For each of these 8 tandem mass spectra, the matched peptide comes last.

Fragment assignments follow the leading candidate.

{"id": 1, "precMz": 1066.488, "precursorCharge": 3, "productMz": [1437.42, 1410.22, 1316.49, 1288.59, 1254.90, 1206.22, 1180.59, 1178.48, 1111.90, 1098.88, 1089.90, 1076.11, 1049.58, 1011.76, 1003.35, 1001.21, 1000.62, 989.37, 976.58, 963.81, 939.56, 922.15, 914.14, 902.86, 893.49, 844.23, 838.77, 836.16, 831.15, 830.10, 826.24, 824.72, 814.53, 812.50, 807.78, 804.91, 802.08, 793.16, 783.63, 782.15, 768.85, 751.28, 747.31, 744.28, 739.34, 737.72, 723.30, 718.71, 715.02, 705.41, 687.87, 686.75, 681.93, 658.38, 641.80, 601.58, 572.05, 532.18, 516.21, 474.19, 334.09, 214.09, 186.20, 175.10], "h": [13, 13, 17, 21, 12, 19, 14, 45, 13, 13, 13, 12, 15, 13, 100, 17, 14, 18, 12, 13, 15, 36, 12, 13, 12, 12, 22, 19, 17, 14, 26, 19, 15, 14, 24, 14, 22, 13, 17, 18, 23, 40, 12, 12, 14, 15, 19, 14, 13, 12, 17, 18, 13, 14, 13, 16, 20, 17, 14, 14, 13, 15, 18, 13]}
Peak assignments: 175.10 [y1 +R], 516.21 [y4 +EVL], 976.58 [y8], 214.09 [b2 +NV], 1049.58 [b9], 1178.48 [b10 +E], 658.38 [b11++ +H], 751.28 [b13++ +GE], 1111.90 [b19++], 186.20 [a2]
What it could be:
1. NVLELRPINEHGEFIDDDDDDDDEVLR [good, 90%]
Monoisotopic mass: 3196.4433 Da

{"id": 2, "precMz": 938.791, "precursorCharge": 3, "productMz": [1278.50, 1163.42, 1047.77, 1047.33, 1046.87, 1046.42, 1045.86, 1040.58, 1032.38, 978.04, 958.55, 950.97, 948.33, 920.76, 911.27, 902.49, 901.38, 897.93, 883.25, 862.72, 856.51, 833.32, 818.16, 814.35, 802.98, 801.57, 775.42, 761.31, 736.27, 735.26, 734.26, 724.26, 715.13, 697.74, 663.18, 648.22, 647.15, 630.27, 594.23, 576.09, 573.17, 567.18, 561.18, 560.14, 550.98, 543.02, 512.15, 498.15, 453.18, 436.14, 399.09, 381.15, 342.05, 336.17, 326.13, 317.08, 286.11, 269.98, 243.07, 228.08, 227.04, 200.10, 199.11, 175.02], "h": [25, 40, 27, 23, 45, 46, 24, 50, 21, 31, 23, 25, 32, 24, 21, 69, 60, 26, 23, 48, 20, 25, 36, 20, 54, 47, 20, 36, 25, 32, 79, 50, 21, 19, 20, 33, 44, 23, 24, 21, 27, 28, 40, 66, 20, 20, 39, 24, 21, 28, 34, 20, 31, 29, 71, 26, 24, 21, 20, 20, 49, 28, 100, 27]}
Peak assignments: 175.02 [y3++ +DSK], 560.14 [y5 +PN], 647.15 [y6 +S], 734.26 [y7 +S], 833.32 [y8 +V], 948.33 [y9 +D], 1163.42 [y11 +SK], 1278.50 [y12 +D], 883.25 [y15++ +WWD], 1046.42 [y18++ +PVE], 901.38 [y24+++], 227.04 [b2 +IL], 326.13 [b3 +V], 724.26 [b7], 594.23 [b6-NH3], 199.11 [a2], 697.74 [y13++ or y18+++], 735.26 [y7 M+1]
What it could be:
1. ILVGNNLPVEWWDDSKDVSSPNDSK [firm, 99%]
Monoisotopic mass: 2813.3508 Da

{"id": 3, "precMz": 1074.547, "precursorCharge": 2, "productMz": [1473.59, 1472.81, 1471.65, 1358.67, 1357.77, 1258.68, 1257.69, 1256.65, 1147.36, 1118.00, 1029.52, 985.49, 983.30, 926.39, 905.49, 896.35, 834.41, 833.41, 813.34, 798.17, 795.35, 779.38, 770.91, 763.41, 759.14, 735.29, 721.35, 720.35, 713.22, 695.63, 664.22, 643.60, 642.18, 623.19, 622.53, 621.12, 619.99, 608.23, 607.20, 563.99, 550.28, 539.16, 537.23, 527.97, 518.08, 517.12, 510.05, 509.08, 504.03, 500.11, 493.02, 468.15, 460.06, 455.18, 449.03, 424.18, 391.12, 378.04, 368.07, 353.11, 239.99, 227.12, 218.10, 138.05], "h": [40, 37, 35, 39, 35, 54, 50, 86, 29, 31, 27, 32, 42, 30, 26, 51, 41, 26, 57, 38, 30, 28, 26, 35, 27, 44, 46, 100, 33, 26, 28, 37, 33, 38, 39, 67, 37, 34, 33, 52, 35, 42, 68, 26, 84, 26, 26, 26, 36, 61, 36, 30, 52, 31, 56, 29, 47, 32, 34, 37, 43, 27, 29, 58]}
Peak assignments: 218.10 [y2 +AK], 460.06 [y4 +EL], 607.20 [y5 +F], 720.35 [y6 +L], 833.41 [y7 +I], 1256.65 [y12], 1357.77 [y13 +T], 1471.65 [y14 +N], 449.03 [b4], 563.99 [b5 +D], 721.35 [y6 M+1], 1257.69 [y12 M+1], 1472.81 [y14 M+1]
What it could be:
1. AM[Oxidation]DDDINTPAALAILFELAK [firm, 99%]
Monoisotopic mass: 2147.0820 Da

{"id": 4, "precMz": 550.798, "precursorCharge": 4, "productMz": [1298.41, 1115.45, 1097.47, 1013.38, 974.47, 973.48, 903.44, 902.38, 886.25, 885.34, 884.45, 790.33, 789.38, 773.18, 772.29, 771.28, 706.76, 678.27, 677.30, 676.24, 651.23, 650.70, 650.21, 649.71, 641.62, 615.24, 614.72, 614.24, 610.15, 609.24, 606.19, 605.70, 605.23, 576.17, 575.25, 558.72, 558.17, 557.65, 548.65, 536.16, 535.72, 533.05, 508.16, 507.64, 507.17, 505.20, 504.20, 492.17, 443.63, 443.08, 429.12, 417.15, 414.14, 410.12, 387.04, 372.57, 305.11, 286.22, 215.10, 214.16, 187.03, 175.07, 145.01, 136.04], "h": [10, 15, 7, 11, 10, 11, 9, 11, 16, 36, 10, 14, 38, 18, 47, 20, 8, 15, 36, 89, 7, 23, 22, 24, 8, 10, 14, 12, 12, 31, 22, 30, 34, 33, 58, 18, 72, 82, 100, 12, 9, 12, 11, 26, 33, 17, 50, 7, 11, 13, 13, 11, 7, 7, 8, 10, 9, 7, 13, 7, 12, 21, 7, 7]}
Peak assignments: 175.07 [y1 +R], 417.15 [y3 +IE], 504.20 [y4 +S], 575.25 [y5 +A], 676.24 [y6 +T], 789.38 [y7 +L], 902.38 [y8 +L], 973.48 [y9 +A], 609.24 [b5], 305.11 [b5++], 772.29 [b6 +Y], 387.04 [b6++], 885.34 [b7 +I], 443.08 [b7++], 1013.38 [b8 +Q], 507.17 [b8++], 557.65 [b9++ +T], 614.72 [b10++ +L], 410.12 [b10+++], 286.22 [y2-H2O], 884.45 [y8-H2O], 1097.47 [b9-NH3], 548.65 [b9-H2O++], 605.23 [b10-H2O++], 136.04 [Y immonium], 505.20 [y4 M+1], 610.15 [b5 M+1], 677.30 [y6 M+1], 773.18 [b6 M+1], 790.33 [y7 M+1], 886.25 [b7 M+1]
What it could be:
1. DRHAEYIQTLALLTASIER [firm, 99%]
Monoisotopic mass: 2199.1648 Da

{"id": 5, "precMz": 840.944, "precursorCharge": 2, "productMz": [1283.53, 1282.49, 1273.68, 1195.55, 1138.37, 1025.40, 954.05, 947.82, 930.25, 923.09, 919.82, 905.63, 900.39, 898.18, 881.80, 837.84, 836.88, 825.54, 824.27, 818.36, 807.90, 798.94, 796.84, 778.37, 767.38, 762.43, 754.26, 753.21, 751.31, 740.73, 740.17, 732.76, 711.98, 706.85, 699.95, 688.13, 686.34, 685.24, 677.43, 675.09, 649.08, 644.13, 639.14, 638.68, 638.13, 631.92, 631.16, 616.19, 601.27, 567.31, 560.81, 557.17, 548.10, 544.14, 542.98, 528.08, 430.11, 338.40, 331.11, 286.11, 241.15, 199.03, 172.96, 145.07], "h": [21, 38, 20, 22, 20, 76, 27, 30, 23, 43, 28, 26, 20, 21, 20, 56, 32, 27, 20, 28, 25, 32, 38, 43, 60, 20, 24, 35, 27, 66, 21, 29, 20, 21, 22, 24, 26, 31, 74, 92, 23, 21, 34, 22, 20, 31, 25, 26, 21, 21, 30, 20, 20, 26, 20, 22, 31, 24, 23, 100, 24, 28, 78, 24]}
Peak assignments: 331.11 [y3 +LAK], 638.13 [y6 +GSY], 753.21 [y7 +D], 1025.40 [y10 +SGQ], 1138.37 [y11 +I], 1195.55 [y12 +G], 1282.49 [y13 +S], 172.96 [b2 +TA], 286.11 [b3 +L], 145.07 [a2], 900.39 [a10], 1283.53 [y13 M+1]
What it could be:
1. TALISGISGQDGSYLAK [firm, 99%]
Monoisotopic mass: 1679.8730 Da

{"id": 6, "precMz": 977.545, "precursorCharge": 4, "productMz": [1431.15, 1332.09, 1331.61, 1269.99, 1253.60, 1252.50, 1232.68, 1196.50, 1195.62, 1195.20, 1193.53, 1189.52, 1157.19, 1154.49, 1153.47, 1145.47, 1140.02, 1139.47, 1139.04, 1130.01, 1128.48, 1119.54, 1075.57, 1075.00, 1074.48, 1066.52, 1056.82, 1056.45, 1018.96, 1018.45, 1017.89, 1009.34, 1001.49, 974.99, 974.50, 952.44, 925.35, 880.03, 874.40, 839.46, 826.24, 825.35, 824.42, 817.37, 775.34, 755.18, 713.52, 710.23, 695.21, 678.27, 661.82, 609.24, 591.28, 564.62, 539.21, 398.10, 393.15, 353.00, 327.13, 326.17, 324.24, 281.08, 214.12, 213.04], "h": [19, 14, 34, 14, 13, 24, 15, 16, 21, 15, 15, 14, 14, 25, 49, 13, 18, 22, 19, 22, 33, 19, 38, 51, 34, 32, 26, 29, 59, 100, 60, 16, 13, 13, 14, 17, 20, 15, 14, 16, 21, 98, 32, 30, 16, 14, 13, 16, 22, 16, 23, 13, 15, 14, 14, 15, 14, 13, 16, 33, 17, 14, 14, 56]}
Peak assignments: 824.42 [y7], 591.28 [y10++ +LED], 817.37 [y14++], 874.40 [y15++ +D], 974.50 [y17++ +VT], 1018.45 [y18++ +S], 1075.00 [y19++ +I], 1139.04 [y20++ +Q], 1195.62 [y21++ +L], 1431.15 [y26++], 1157.19 [y32+++], 213.04 [b2 +VL], 326.17 [b3 +L], 839.46 [b8], 710.23 [b14++], 1066.52 [b30+++], 609.24 [b6-H2O], 925.35 [y25+++ or y16++]
What it could be:
1. VLLISTDPAHSLGDVLQISVTDTPRPLEDLPNLLVR [firm, 99%]
Monoisotopic mass: 3906.1466 Da

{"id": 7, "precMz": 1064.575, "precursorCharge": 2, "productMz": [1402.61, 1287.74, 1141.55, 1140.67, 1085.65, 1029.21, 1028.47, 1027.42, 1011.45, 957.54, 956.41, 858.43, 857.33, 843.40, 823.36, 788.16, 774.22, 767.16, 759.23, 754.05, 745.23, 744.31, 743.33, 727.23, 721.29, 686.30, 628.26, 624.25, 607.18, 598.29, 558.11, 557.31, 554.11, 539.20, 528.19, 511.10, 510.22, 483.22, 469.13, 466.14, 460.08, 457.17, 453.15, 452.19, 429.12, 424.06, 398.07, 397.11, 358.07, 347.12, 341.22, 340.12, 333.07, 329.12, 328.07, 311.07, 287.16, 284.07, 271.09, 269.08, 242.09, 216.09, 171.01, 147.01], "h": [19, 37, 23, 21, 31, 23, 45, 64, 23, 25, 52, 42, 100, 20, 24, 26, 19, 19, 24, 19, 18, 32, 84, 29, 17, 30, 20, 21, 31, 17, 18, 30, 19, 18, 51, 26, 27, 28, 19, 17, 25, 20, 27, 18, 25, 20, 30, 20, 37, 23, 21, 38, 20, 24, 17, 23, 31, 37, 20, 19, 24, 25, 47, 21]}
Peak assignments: 147.01 [y1 +K], 347.12 [y3 +LS], 460.08 [y4 +L], 686.30 [y6 +PE], 743.33 [y7 +G], 857.33 [y8 +N], 956.41 [y9 +V], 1027.42 [y10 +A], 1140.67 [y11 +I], 1287.74 [y12 +F], 1029.21 [y20++], 171.01 [b2 +AV], 242.09 [b3 +A], 329.12 [b4 +S], 457.17 [b5 +Q], 528.19 [b6 +A], 727.23 [b8 +QA], 216.09 [y2-H2O], 311.07 [b4-H2O], 510.22 [b6-H2O], 823.36 [b9-H2O], 429.12 [a5], 628.26 [a7], 744.31 [y7 M+1], 858.43 [y8 M+1], 957.54 [y9 M+1], 1028.47 [y10 M+1]
What it could be:
1. AVASQAQANFIAVNGPELLSK [firm, 99%]
Monoisotopic mass: 2127.1324 Da

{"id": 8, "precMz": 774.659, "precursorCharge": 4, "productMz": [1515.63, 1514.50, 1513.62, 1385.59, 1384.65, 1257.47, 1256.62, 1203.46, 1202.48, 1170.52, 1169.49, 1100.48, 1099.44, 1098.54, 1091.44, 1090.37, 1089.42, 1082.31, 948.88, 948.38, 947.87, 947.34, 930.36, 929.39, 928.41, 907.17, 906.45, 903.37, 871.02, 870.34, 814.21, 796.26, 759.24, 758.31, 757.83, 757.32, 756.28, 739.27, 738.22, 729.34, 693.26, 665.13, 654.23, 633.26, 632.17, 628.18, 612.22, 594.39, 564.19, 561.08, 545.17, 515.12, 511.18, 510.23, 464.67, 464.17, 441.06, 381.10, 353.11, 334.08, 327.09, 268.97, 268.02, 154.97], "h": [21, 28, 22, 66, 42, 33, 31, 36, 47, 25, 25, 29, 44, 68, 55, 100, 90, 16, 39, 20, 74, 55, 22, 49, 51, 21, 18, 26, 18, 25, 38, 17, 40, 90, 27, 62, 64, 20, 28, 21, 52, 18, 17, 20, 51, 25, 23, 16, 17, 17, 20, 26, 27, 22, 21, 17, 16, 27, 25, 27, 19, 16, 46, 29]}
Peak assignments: 564.19 [y4], 758.31 [y6 +GH], 928.41 [y8 +GL], 464.67 [y8++], 1098.54 [y10 +GL], 1256.62 [y12 +SA], 1384.65 [y14 +GA], 1513.62 [y15 +E], 757.83 [y15++], 814.21 [y16++ +I], 870.34 [y17++ +L], 947.87 [y19++ +PG], 632.17 [y19+++], 1170.52 [y23++], 1385.59 [y28++], 327.09 [b3 +KPT], 756.28 [b8], 903.37 [b9 +F], 1089.42 [b11 +AD], 545.17 [b11++], 1202.48 [b12 +I], 738.22 [b8-H2O], 1169.49 [y11 or b25++], 759.24 [y6 M+1], 1099.44 [y10 M+1], 1203.46 [b12 M+1]
What it could be:
1. KPTGDGTVFADIPGLIEGASAGLGLGHEFLR [firm, 99%]
Monoisotopic mass: 3094.6087 Da

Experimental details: Organism(s): Trichodesmium erythraeum IMS101. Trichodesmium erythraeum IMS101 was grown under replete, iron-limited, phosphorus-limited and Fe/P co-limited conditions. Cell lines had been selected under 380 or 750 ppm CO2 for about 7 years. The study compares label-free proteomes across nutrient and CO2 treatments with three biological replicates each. Sample conditions: strain: IMS101. The peptides result from digestion with trypsin. Analysis was carried out on Orbitrap Fusion. Fragment tolerance: 0.5 m/z.